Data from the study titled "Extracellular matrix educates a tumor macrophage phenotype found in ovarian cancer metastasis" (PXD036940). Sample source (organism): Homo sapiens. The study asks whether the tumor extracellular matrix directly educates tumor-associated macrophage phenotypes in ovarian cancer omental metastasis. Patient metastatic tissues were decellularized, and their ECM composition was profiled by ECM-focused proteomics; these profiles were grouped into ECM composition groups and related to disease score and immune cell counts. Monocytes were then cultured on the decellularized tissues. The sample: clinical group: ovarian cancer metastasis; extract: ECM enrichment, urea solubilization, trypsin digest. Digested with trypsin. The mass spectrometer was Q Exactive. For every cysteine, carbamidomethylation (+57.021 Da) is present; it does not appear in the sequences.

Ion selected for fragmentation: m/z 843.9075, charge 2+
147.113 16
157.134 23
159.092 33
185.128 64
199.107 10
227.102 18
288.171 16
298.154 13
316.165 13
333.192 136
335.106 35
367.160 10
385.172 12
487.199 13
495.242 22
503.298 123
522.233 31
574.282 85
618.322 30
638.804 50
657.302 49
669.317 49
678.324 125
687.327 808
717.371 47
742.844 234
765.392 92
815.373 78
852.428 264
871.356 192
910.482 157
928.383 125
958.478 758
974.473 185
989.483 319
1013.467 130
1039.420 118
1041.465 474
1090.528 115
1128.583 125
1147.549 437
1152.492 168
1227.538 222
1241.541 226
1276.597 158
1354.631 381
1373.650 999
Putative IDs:
- IAEPEGTHSFDGIWK | firm, 99%
Modified residues: none; Molecular formula: C77H111N19O24; Explained intensity: 62%; Bond coverage: 13 of 14; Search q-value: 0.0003; Source protein: Caveolin-1 (CAV1, Q03135); Taxon: Homo sapiens; Order taken from the database: I1-A2
Labelled peaks: y1 147.113, a2 157.134, imm. W 159.092, b2 185.128, internal EP-28 199.107, internal EP 227.102, y2-17 316.165, y2 333.192, internal PEGT 385.172, y8^2+ 495.242, y4 503.298, internal PEGTH 522.233, y10^2+ 574.282, y5 618.322, y11^2+ 638.804, y12-18^2+ 678.324, y12^2+ 687.327, y13-18^2+ 742.844, y6 765.392, y7 852.428, y8 989.483, y9 1090.528, y10 1147.549, b12 1241.541, y11 1276.597, b13 1354.631, y12 1373.650